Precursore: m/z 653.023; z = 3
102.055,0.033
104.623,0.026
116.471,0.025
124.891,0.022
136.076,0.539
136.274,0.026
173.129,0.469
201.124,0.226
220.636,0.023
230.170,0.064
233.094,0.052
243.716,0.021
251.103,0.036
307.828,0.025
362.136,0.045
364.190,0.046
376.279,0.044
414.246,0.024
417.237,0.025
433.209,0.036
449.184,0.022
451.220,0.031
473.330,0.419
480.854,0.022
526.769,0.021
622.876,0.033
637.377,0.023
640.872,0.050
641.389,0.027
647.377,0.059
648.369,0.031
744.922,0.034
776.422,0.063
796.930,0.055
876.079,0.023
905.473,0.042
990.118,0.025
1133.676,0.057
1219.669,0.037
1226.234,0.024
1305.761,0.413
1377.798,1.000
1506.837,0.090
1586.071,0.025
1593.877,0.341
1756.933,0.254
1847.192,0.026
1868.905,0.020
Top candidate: SLYSEPFK(tmt)EC(pam)PK(tmt)
P(correct): 0.99
Modifications: a TMT 6/10/11-plex tag on K8, propionamide on C10 and a TMT 6/10/11-plex tag on K12
Cleavages seen: 10 of 11
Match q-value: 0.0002
Source protein: Microtubule-associated protein 6 (Map6, Q7TSJ2)
Residues: 491-502
Precursor neutral mass: 1956.047 Da
Stretches of unproven order: S1-L2
Annotation:
1377.798  y7
136.076  Y immonium
173.129  a2
473.330  y2
1593.877  y9
1756.933  y10
201.124  b2
1506.837  y8
230.170  tag ion
776.422  y4
647.377  y3
1133.676  y5
233.094  int YS-H2O
640.872  y6^2+
364.190  b3
376.279  y1
905.473  int PFK(tmt)EC(pam)
251.103  int YS
433.209  b4-H2O
744.922  y8-H2O^2+
102.055  E immonium
451.220  b4

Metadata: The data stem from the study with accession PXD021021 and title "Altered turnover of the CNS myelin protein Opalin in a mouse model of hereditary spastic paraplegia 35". The analysed material came from Mus musculus. Proteins were digested with trypsin. The instrument was LTQ Orbitrap Velos. These are deconvoluted peaks, so an ion of higher charge, the precursor included, can appear at its 1+ m/z.